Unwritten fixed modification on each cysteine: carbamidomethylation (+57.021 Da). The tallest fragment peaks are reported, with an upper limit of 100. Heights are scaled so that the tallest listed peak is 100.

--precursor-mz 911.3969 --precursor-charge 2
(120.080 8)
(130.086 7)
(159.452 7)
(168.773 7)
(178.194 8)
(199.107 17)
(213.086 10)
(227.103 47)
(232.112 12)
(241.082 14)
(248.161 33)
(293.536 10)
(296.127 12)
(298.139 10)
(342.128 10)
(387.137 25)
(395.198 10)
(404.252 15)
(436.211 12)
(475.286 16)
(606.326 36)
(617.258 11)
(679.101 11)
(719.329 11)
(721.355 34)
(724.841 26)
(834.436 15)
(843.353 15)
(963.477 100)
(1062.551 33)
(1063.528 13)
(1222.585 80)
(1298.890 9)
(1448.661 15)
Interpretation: EEDPECVEIDMAGVTK
Confidence: secure
Other possibilities: none
Calculated monoisotopic mass: 1820.7808 Da
Intensity explained: 73%
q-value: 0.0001
Protein: Pseudouridylate synthase 7 homolog (LOC113495350, A0A7E5VNC8)
Residues: 171-186
Organism: Trichoplusia ni
Neutral mass: 1820.779 Da
Order not shown by the fragments: E1-D3, P4-E5, G13-V14, T15-K16
Explained peaks:
130.09 → y1-17
199.11 → int. PE-28
213.09 → int. DP
227.10 → int. PE
241.08 → b2-18
248.16 → y2
342.13 → int. EDP
404.25 → y4
475.29 → y5
606.33 → y6
721.36 → y7
724.84 → y13^2+
834.44 → y8
963.48 → y9
1062.55 → y10
1222.59 → y11
1448.66 → y13

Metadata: Species listed for the study: Spodoptera frugiperda and Trichoplusia ni. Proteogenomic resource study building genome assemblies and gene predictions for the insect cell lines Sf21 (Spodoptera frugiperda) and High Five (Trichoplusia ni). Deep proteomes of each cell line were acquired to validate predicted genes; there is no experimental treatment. Conditions of this sample: strain: High Five; material: cells; extract: tryptic peptides, high pH reversed-phase prefractionated; method: MaxQuant Andromeda peak list, HCD FTMS. Proteolysis: trypsin. Multiply charged fragments may be listed at their singly charged m/z, since the data were charge-deconvoluted.